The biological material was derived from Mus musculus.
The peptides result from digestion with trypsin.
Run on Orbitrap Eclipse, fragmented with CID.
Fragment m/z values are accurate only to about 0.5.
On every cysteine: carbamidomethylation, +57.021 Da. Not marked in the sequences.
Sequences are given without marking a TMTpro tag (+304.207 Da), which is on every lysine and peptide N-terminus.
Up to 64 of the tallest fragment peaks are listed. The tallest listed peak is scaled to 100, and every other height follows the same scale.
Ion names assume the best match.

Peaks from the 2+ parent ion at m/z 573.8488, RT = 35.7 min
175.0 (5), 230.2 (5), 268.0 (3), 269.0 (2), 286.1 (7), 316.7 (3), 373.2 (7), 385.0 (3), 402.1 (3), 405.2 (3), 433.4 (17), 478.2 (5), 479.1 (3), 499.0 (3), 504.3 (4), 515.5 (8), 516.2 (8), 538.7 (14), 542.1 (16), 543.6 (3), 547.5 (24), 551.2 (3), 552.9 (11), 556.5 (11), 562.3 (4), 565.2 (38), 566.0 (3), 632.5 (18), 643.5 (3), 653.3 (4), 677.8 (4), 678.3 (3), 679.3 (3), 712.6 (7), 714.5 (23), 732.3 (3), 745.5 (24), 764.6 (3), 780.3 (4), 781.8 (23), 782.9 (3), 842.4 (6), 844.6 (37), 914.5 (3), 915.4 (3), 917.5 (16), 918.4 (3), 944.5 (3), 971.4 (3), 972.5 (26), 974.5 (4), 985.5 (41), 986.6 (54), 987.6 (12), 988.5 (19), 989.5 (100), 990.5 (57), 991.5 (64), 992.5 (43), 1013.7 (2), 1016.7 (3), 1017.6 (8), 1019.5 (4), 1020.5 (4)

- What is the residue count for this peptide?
  Residues: 7.

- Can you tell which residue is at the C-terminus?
  Arginine [R].

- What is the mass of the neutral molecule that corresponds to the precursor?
  First m/z − 1.00728, then × 2: 1145.683 Da.

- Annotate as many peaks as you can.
  515.5: y4
643.5: y5 +Q
714.5: y6 +A
433.4: b1 +Q
504.3: b2 +A
632.5: b3 +Q
745.5: b4 +L
844.6: b5 +V
972.5: b6 +Q
565.2: prec-H2O²⁺

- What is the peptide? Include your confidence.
  QAQLVQR
How sure: very high, 99%